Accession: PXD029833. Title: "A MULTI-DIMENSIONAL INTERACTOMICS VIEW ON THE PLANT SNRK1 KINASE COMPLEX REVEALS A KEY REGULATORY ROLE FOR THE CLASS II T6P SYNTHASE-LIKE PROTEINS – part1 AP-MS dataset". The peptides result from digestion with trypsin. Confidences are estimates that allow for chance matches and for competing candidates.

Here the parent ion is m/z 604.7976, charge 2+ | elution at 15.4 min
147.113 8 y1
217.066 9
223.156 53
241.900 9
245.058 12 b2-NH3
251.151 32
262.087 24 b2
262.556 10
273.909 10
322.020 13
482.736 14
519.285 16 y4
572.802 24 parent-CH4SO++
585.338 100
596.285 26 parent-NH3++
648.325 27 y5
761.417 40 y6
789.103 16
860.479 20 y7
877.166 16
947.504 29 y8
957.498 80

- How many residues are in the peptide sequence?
  10 residues in total.

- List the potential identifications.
  - M[+15.9949]NSVLETDRK	near certain

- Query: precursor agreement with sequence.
  -5.0 ppm, based on a calculated m/z of 604.8006.

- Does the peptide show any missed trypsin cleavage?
  The number of missed sites is 1: after R9.

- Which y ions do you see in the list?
  y1, y4, y5, y6, y7 and y8.